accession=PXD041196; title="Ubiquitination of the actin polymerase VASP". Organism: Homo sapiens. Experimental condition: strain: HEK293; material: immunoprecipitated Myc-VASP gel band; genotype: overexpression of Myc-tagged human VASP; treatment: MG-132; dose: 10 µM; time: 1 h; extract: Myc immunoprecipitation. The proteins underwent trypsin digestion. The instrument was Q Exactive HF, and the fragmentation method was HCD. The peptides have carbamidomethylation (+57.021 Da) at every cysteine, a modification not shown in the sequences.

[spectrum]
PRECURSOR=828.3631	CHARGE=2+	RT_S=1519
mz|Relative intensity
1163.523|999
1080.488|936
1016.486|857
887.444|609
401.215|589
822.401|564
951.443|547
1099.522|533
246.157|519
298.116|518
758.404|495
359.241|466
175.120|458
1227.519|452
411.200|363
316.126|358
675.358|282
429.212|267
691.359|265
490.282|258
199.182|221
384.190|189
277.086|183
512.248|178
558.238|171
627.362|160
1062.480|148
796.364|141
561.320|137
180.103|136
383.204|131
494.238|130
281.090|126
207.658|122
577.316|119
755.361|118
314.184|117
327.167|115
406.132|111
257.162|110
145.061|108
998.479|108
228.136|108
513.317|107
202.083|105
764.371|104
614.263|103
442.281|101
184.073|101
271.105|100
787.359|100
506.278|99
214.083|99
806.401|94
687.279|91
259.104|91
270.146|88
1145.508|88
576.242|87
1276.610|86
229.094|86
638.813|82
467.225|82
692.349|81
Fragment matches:
* 175.12 = y1
* 246.16 = y2
* 359.24 = y3
* 490.28 = y4
* 561.32 = y5
* 675.36 = y6
* 822.40 = y7
* 951.44 = y8
* 1080.49 = y9
* 1227.52 = y10
* 614.26 = y10++
* 145.06 = b2
* 202.08 = b3
* 259.10 = b4
* 316.13 = b5
* 429.21 = b6
* 576.24 = b7
* 758.40 = y7-CH4SO
* 887.44 = y8-CH4SO
* 1016.49 = y9-CH4SO
* 1062.48 = y9-H2O
* 1163.52 = y10-CH4SO
* 1276.61 = y11-CH4SO
* 184.07 = b3-H2O
* 298.12 = b5-H2O
* 411.20 = b6-H2O
* 512.25 = b7-CH4SO
* 558.24 = b7-H2O
* 687.28 = b8-H2O
* 401.22 = a6
* 796.36 = p-CH4SO++
* 228.14 = internal-GGL
* 229.09 = internal-GGGG
* 277.09 = internal-M(+15.99)E
* 406.13 = internal-M(+15.99)EE
Top hit: SGGGGLM(+15.99)EEM(+15.99)NAMLAR
Reliability: 90%
Runners-up: SGGGGLM(+15.99)EEMNAM(+15.99)LAR (5%)
Too few site-determining ions to place the modification firmly.
Mods: oxidation on M7 and oxidation on M10
Formula: C64H110N20O25S3
Calculated monoisotopic mass: 1654.7113 Da
Intensity explained: 75%
Source protein: Vasodilator-stimulated phosphoprotein (VASP, P50552)
Location: 258-273
Measured neutral mass: 1654.712 Da
Order taken from the database: S1-G2